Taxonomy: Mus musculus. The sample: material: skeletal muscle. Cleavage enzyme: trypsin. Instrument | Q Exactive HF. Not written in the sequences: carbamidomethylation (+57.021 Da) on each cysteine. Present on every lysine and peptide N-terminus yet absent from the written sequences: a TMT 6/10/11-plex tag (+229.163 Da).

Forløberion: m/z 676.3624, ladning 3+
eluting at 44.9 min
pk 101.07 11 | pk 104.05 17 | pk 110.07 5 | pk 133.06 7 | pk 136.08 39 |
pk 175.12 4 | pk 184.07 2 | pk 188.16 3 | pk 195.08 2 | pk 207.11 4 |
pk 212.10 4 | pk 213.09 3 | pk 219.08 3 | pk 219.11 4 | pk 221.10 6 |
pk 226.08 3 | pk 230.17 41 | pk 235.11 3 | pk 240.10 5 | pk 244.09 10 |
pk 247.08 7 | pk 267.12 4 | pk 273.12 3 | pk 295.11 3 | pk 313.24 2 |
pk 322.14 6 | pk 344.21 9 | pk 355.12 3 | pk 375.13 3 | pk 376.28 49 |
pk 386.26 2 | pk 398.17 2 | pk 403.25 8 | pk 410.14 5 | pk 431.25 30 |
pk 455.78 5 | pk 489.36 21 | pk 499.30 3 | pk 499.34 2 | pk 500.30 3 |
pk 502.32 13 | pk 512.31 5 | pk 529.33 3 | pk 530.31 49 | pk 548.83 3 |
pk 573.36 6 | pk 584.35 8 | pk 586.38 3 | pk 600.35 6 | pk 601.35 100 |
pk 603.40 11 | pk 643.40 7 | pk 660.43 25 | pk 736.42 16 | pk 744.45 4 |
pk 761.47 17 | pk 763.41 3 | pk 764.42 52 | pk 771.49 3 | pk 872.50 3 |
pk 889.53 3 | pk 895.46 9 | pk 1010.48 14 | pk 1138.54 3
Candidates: {"NSVAYMDQQTGNLK": "almost certain"}
Elemental formula: C81[13C]8H145N21[15N]2O28S; Monoisotopic mass: 2026.0559 Da; Precursor error: +4.7 ppm; Explained intensity: 85%; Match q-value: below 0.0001; Protein match: Collagen alpha-1(I) chain (Col1a1, P11087); Residues: 1361-1374; Neutral mass: 2026.065 Da
Assignments:
376.28 y1
489.36 y2
603.40 y3
660.43 y4
761.47 y5
889.53 y6
344.21 b1
431.25 b2
530.31 b3
601.35 b4
764.42 b5
895.46 b6
1010.48 b7
1138.54 b8
586.38 y3-17
643.40 y4-17
744.45 y5-17
872.50 y6-17
512.31 b3-18
403.25 a2
502.32 a3
573.36 a4
736.42 a5
207.11 internal AY-28
219.08 internal MD-28
235.11 internal AY
244.09 internal DQ
247.08 internal MD
273.12 internal TGN
375.13 internal MDQ
410.14 internal YMD
101.07 Q immonium
104.05 M immonium
136.08 Y immonium
230.17 intact tag